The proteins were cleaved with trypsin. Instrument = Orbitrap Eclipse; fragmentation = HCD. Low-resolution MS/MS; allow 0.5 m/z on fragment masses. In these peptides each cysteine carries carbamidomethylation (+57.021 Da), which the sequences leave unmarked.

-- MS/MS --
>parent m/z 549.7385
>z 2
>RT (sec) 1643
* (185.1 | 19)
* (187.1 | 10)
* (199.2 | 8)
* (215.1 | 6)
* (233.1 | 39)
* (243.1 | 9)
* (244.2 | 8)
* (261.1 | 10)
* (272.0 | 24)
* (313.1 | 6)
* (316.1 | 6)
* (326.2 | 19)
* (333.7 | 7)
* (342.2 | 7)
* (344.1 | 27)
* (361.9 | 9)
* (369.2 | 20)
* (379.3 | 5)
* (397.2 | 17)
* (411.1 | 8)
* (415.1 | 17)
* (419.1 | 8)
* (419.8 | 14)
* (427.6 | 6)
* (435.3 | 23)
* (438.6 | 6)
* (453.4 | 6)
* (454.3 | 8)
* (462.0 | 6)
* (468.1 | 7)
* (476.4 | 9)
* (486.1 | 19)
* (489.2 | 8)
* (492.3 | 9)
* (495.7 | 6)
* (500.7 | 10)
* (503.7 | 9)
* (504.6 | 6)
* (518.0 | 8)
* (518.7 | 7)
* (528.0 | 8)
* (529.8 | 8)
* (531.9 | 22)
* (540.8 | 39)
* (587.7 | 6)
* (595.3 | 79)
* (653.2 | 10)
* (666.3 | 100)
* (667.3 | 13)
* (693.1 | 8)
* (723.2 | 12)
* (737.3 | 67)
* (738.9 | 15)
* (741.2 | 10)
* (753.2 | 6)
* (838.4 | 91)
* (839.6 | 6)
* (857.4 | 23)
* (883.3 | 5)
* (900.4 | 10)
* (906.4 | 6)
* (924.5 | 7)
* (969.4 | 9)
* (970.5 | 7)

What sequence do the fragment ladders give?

Given a precursor m/z of 549.7385 and a charge of 2+, the neutral mass equals 1097.462 Da.

Starting from water plus a proton (19.018), the y series reads from the C-terminus:
y(n) 435.3: +416.3 = residues not identified by this step
y(n) 595.3: +160.0 = C(+57.02)
y(n) 666.3: +71.0 = A
y(n) 737.3: +71.0 = A
y(n) 838.4: +101.1 = T
y(n) 969.4: +131.0 = M
Delta mass, final y ion to intact peptide (MH+): 129.1 = E

That gives EMTAAC(416.3 Da); these steps do not settle the rest.

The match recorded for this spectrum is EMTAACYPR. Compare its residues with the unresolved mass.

- YPR: calculated 416.217, observed 416.3
Whole peptide: calculated 1097.463 Da, measured 1097.462.

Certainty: very strong
Labelled peaks: y5+ (666.3), y7+ (838.4), y4+ (595.3), y6+ (737.3), a2+ (233.1), precursor-H2O++ (540.8), b3-H2O+ (344.1), y3+ (435.3), y6++ (369.2), b4-H2O+ (415.1), y7++ (419.8), y5+ 13C (667.3), b2+ (261.1), y8+ (969.4), b2-H2O+ (243.1), y8+ 13C (970.5), y5++ (333.7), b8-H2O+ (906.4), y7+ 13C (839.6)